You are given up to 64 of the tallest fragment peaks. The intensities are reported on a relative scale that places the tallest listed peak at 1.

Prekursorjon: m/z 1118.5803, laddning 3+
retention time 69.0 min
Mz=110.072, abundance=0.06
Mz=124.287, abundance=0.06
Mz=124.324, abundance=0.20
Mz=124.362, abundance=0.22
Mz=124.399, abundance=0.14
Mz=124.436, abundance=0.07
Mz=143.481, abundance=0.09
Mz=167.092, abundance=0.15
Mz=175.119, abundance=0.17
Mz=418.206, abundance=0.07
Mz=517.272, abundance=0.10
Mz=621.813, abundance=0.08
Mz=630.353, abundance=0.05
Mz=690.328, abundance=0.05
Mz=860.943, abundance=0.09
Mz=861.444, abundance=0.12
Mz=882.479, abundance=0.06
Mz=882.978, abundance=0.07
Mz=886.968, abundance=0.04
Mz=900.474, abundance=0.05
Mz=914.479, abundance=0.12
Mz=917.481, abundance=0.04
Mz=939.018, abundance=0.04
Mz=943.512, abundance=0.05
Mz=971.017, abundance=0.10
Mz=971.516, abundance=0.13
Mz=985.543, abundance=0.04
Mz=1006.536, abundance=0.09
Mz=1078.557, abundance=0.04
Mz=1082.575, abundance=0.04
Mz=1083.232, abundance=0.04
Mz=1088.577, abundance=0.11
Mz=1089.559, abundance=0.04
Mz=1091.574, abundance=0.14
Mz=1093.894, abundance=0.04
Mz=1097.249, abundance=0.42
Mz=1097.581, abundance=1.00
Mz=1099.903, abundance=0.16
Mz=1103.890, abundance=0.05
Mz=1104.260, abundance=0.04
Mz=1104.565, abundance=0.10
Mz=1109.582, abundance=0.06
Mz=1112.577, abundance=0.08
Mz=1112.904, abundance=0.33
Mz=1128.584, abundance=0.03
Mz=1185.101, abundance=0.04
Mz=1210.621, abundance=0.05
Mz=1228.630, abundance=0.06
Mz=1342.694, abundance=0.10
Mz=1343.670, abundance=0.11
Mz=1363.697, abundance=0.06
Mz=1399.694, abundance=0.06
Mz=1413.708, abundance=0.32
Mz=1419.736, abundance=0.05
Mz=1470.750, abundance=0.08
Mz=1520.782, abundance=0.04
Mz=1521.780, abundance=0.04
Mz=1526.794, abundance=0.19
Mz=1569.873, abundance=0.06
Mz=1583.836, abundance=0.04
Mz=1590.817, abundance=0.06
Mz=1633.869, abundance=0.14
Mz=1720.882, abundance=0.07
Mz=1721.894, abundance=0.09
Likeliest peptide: M(+15.99)GETVRPSSIVSFLLH(+57.02)IANENNLQIVQDR [about even, 40%]; else another sequence or form [about even, 60%]
Fragment assignments:
175.119  y1
418.206  y3
517.272  y4
630.353  y5
985.543  y8
1228.630  y10
1413.708  y12
1526.794  y13
1720.882  y14
860.943  y14^2
917.481  y15^2
690.328  b6
1520.782  b14
1633.869  b15
914.479  b16^2
971.017  b17^2
1006.536  b18^2
1185.101  b21^2
1210.621  y10-18
621.813  b12-18^2
1569.873  b15-64
1097.249  precursor-64^3
1112.577  precursor-18^3
1112.904  precursor-17^3
110.072  imm. H
861.444  y14^2 isotope
971.516  b17^2 isotope
1097.581  precursor-64^3 isotope
1521.780  b14 isotope
1721.894  y14 isotope

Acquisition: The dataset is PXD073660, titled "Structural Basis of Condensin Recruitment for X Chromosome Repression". This one is from Caenorhabditis elegans. Sample details: treatment: BS3 cross-linking; dose: 0.5 mM BS3; extract: in-gel trypsin digest of cross-linked bands. The digest was prepared with trypsin. The instrument used was Orbitrap Ascend.